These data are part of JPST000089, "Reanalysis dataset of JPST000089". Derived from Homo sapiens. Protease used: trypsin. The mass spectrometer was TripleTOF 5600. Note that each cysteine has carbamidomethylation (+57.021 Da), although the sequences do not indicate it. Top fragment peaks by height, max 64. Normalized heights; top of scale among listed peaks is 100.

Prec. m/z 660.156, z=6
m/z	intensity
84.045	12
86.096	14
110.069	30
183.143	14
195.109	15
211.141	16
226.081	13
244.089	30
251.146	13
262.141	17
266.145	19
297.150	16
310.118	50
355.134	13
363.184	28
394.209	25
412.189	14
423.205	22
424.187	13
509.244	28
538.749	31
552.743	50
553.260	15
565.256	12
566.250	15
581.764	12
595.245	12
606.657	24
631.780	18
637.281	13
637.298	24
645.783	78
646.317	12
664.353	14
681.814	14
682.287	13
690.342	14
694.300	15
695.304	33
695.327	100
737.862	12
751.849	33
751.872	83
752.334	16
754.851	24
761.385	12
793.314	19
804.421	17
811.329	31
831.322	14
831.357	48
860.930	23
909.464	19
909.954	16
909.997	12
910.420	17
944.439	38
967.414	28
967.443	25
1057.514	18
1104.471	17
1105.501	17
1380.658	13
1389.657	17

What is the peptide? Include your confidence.
DGHLDGSEVGHWVLPPAQDQPLVEANHLLHESDTDK
Estimated confidence: 0.99

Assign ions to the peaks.
ion	m/z
imm. E-H2O	84.045
imm. L/I	86.096
imm. H	110.069
y2	262.141
b3	310.118
y3	363.184
internal PPAQ	394.209
b4	423.205
b11²⁺	552.743
y5	565.256
b6	595.245
internal PPAQDQ	637.298
b12²⁺	645.783
y12-NH3²⁺	681.814
b7	682.287
y12²⁺	690.342
y6	694.300
b13²⁺	695.304
b14²⁺	751.849
y13²⁺	754.851
b8-H2O	793.314
b8	811.329
y7	831.357
y15²⁺	860.930
y16²⁺	909.464
y8	944.439
b10	967.414
y9	1057.514
b11	1104.471

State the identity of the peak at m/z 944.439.
That peak, m/z 944.439, is y8: the last 8 residues (LHESDTDK), charge 1+.

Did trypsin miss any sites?
It has none.

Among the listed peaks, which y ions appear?
y2, y3, y5, y6, y7, y8, y9, y12, y13, y15 and y16.

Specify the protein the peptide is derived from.
Reticulocalbin-3 (RCN3, Q96D15), residues 258 to 293.